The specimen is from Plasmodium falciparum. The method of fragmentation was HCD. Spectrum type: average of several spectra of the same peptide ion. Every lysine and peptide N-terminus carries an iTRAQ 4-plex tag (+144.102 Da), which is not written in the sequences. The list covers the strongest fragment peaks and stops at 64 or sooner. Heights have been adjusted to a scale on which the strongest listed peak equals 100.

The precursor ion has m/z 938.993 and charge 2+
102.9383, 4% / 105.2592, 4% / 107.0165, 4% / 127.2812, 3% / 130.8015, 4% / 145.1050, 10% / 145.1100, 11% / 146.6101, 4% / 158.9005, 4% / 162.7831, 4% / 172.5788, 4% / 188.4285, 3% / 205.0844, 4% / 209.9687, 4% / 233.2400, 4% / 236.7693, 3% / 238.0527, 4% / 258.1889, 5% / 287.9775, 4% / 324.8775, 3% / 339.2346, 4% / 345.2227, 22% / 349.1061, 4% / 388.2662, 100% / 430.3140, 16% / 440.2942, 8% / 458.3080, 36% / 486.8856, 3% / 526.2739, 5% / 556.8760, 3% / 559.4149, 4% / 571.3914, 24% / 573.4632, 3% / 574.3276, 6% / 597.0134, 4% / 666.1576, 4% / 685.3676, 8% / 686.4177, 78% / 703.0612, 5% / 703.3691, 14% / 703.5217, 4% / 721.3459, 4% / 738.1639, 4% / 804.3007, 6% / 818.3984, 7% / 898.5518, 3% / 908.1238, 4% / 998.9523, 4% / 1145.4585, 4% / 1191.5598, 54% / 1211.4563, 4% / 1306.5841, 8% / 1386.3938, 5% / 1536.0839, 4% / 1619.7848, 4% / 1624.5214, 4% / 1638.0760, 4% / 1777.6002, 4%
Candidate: ISILDPEFDEGEPK
Estimated probability: 99%
Runners-up: none
Modified residues: only the fixed ones; Chemical formula: C79[13C]6H133N17[15N]2O28; Monoisotopic mass: 1875.9709 Da; Share of listed intensity explained: 70%; Backbone bonds with an ion: 9 of 13; Order not shown by the fragments: P6-F8, G11-E12, P13-K14
Assignments: 388.2662 y2, 574.3276 y4, 703.3691 y5, 818.3984 y6, 1191.5598 y9, 1306.5841 y10, 1619.7848 y13, 258.1889 b1, 345.2227 b2, 458.3080 b3, 571.3914 b4, 686.4177 b5, 685.3676 y5-H2O, 440.2942 b3-H2O, 430.3140 a3, 145.1100 intact tag